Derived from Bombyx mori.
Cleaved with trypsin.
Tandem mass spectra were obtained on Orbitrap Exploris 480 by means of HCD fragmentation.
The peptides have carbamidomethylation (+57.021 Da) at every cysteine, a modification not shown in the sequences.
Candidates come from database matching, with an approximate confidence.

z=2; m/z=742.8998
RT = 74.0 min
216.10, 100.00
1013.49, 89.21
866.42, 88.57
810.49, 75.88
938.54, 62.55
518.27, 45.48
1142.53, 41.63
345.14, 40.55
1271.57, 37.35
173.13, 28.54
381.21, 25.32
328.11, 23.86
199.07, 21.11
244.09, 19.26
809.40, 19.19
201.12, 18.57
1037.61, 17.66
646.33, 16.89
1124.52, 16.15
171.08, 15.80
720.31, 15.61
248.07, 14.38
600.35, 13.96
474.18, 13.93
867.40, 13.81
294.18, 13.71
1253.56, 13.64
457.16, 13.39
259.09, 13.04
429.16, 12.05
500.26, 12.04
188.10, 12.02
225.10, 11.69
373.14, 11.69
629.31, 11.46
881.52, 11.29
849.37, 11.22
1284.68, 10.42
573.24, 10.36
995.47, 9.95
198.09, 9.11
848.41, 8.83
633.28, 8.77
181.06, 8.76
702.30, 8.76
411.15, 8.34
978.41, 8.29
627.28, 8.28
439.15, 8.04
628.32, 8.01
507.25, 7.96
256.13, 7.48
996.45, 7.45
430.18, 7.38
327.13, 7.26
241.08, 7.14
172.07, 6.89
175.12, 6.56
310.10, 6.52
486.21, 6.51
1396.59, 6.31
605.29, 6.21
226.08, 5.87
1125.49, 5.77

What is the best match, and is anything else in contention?
TVSCVGAPLPAVSAR
Match confidence: very strong, 99%

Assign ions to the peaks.
- y1, 175.12
- y6, 600.35
- y8, 810.49
- y9, 881.52
- y10, 938.54
- y11, 1037.61
- y13, 1284.68
- b2, 201.12
- b4-H2O, 430.18
- a2, 173.13

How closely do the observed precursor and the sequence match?
Theoretical m/z 742.8981; mass error +2.3 ppm.

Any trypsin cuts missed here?
No site was missed.